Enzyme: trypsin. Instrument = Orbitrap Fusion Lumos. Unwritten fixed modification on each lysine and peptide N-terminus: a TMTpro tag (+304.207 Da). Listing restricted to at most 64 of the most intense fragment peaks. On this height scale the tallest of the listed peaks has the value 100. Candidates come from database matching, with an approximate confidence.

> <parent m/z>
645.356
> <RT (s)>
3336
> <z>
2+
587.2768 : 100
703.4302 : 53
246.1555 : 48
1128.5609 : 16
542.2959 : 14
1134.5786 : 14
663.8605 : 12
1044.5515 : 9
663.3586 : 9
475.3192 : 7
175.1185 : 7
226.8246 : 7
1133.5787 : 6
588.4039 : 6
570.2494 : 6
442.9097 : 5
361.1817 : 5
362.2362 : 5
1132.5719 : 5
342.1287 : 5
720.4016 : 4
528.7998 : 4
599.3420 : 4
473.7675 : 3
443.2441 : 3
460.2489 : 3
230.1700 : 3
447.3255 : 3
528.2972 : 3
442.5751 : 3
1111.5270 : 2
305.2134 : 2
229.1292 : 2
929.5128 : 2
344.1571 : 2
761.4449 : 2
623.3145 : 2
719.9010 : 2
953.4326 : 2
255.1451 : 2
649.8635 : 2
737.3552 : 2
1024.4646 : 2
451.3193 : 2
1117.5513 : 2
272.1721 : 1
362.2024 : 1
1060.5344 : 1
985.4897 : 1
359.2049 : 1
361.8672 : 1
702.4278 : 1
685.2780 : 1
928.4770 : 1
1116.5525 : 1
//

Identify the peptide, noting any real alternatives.
GILDPEDAR (confidence 99%)

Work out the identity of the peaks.
y1 at 175.1185, y2-NH3 at 229.1292, y2 at 246.1555, intact tag at 305.2134, int(DPE) at 342.1287, y3-NH3 at 344.1571, y3 at 361.1817, b1 at 362.2362, a2 at 447.3255, b2 at 475.3192, y5-NH3 at 570.2494, y5 at 587.2768, b3 at 588.4039, y6-NH3 at 685.2780, b4 at 703.4302, y8 at 928.4770, b7 at 1044.5515
Apparently also in the isolation window: VRQEEHIELIASENYTSPR [z=4] - y2 at 272.1721, y3 at 359.2049, y4 at 460.2489, y5 at 623.3145, y6 at 737.3552, y8 at 953.4326, y9 at 1024.4646